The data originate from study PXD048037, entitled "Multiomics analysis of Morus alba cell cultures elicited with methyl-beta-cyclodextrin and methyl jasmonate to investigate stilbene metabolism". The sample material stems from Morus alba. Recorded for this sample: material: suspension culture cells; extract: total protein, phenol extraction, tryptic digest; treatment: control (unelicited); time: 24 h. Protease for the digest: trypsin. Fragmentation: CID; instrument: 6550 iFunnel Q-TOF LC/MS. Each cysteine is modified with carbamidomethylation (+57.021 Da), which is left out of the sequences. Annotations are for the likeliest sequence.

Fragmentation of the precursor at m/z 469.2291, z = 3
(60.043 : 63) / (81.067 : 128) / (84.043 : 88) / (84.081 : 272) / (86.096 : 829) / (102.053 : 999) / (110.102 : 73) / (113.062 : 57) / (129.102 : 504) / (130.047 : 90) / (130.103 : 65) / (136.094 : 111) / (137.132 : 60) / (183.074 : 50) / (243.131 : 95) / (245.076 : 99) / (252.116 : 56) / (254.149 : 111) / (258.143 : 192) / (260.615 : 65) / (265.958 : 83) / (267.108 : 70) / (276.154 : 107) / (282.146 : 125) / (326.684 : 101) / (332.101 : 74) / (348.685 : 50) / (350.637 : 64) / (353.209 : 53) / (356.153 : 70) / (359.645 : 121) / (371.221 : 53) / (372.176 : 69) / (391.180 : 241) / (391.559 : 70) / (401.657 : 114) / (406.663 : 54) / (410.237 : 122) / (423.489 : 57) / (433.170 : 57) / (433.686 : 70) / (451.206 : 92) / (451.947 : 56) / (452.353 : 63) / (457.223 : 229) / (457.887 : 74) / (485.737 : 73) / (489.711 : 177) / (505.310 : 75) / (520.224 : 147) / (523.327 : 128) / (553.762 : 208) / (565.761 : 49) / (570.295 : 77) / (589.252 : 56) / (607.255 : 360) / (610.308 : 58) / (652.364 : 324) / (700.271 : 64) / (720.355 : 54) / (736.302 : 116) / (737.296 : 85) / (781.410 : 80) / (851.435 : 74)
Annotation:
y2 +EK: 276.154
y3 +D: 391.180
y4 +E: 520.224
y4^2: 260.615
y5 +S: 607.255
y6 +E: 736.302
y7^2 +E: 433.170
y8^2 +L: 489.711
y9^2 +K: 553.762
y10^2 +L: 610.308
b10^2: 565.761
y1-H2O: 129.102
y2-H2O: 258.143
y5-H2O: 589.252
y6-H2O^2: 359.645
b3-H2O: 282.146
b4-H2O: 410.237
b5-H2O: 523.327
b6-H2O: 652.364
b6-H2O^2: 326.684
b7-H2O: 781.410
a1: 102.053
internal LE: 243.131
internal ED: 245.076
internal LEE: 372.176
imm S: 60.043
imm E-H2O: 84.043
imm K-NH3: 84.081
imm L/I: 86.096
Plausible peptides:
#1 EGLKLEESEDEK - 99%
Modifications: none; Chemical formula: C58H96N14O26; Mass error: +2.5 ppm; Neutral mass: 1404.665 Da; Residues whose order the peaks leave open: E1-G2, E11-K12